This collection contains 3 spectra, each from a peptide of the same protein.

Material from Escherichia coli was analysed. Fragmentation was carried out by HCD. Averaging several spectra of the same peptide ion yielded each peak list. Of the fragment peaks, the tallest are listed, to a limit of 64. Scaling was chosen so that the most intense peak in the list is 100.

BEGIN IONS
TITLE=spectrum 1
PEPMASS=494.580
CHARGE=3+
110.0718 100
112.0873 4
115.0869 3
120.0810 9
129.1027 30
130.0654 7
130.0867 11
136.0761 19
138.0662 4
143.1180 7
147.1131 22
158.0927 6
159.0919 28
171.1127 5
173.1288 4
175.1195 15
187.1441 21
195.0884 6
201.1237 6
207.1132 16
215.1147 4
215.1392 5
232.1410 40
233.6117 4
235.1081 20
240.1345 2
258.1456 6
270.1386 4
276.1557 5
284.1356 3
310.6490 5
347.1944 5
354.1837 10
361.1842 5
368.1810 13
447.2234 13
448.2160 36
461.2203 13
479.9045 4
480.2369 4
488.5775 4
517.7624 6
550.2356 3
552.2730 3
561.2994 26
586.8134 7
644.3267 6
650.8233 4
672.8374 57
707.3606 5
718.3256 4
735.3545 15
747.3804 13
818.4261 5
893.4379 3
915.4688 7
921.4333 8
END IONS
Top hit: HGDRTPAWLSEGR, probability 99%
Annotation: imm. H at 110.0718; imm. R-NH3 at 112.0873; y1-NH3+ at 158.0927; imm. W at 159.0919; internal LS-CO at 173.1288; y1+ at 175.1195; b2+ at 195.0884; internal LS at 201.1237; y2-NH3+ at 215.1147; y2+ at 232.1410; b4++ at 233.6117; b5++ at 284.1356; y3+ at 361.1842; b7++ at 368.1810; y4+ at 448.2160; b8++ at 461.2203; parent-H2O+++ at 488.5775; b9++ at 517.7624; b5-NH3+ at 550.2356; b10-H2O++ at 552.2730; y5+ at 561.2994; y10++ at 586.8134; y11++ at 644.3267; y12++ at 672.8374; a7+ at 707.3606; b7-NH3+ at 718.3256; b7+ at 735.3545; y6+ at 747.3804; a8+ at 893.4379; y8+ at 915.4688; b8+ at 921.4333

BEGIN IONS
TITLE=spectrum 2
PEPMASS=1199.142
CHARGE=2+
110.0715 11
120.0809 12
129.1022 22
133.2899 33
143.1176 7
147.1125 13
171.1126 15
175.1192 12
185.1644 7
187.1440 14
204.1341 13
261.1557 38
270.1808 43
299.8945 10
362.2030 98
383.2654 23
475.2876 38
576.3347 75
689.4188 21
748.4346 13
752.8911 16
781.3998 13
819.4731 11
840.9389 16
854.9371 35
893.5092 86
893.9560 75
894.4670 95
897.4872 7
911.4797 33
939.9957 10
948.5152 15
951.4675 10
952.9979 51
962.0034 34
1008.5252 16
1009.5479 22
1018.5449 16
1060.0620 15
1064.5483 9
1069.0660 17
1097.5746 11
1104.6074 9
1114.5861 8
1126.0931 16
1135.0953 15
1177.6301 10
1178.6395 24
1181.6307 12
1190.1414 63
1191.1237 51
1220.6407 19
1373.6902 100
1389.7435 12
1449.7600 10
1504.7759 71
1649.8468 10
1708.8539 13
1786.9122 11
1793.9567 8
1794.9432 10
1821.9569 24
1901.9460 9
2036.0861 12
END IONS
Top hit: GIVLLDHAERDGLDGFITITGGK, probability 99%
Annotation: imm. H at 110.0715; imm. F at 120.0809; y1-H2O+ at 129.1022; a2+ at 143.1176; y1+ at 147.1125; b2+ at 171.1126; y2+ at 204.1341; y3+ at 261.1557; b3+ at 270.1808; y4+ at 362.2030; b4+ at 383.2654; y5+ at 475.2876; y6+ at 576.3347; y7+ at 689.4188; b7+ at 748.4346; b14++ at 752.8911; b15++ at 781.3998; b8+ at 819.4731; b16++ at 854.9371; y9+ at 893.5092; y17++ at 893.9560; y17++ isotope at 894.4670; b17++ at 911.4797; b9+ at 948.5152; y18++ at 951.4675; b18-H2O++ at 952.9979; b18++ at 962.0034; b19-H2O++ at 1009.5479; b19++ at 1018.5449; b20-H2O++ at 1060.0620; y20++ at 1064.5483; b20++ at 1069.0660; b21++ at 1097.5746; b10+ at 1104.6074; b22++ at 1126.0931; y12+ at 1178.6395; parent-H2O++ at 1190.1414; b13+ at 1389.7435; y14+ at 1449.7600; b14+ at 1504.7759; y16+ at 1649.8468; b16+ at 1708.8539; y17+ at 1786.9122; a17+ at 1793.9567; a17+ isotope at 1794.9432; b17+ at 1821.9569; y18+ at 1901.9460; b19+ at 2036.0861

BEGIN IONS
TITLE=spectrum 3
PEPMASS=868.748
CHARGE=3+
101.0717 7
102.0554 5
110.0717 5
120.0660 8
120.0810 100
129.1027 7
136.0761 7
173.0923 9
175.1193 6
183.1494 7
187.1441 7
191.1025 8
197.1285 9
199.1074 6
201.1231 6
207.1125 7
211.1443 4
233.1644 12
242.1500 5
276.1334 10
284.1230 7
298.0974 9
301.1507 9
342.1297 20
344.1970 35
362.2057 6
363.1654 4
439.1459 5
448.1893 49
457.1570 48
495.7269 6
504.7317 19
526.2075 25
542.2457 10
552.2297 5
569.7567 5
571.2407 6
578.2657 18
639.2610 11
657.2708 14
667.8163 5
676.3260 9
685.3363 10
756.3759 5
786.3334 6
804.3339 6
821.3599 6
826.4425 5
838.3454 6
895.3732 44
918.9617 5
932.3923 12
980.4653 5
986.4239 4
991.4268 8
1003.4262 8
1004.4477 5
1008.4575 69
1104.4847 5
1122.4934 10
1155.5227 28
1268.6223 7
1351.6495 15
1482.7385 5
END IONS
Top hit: HC[Carbamidomethyl]VEPTNGLFITLPEDDLSFQAT, probability 99%
Annotation: imm. Q at 101.0717; y1-H2O+ at 102.0554; imm. H at 110.0717; y1+ at 120.0660; imm. F at 120.0810; y2-H2O+ at 173.0923; internal LP-CO at 183.1494; y2+ at 191.1025; internal PT at 199.1074; internal LS at 201.1231; internal LP at 211.1443; internal FQ at 276.1334; b2+ at 298.0974; y3-H2O+ at 301.1507; internal PED at 342.1297; internal FIT-H2O at 344.1970; internal FIT at 362.2057; internal SFQ at 363.1654; b8++ at 448.1893; internal PEDD at 457.1570; b9-H2O++ at 495.7269; b9++ at 504.7317; b4+ at 526.2075; b10-NH3++ at 569.7567; b10++ at 578.2657; internal PEDDLS at 657.2708; b12-H2O++ at 676.3260; b12++ at 685.3363; b7+ at 838.3454; b8+ at 895.3732; a9+ at 980.4653; b9-NH3+ at 991.4268; b9+ at 1008.4575; y10-H2O+ at 1104.4847; y10+ at 1122.4934; b10+ at 1155.5227; b12-H2O+ at 1351.6495; b13+ at 1482.7385

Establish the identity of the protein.
Anaerobic glycerol-3-phosphate dehydrogenase subunit A (glpA, P0A9C0).

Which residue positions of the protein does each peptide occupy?
HCVEPTNGLFITLPEDDLSFQAT (84-106), GIVLLDHAERDGLDGFITITGGK (332-354), HGDRTPAWLSEGR (415-427).

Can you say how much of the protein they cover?
The peptides cover 59 of the 542 residues, i.e. 11%.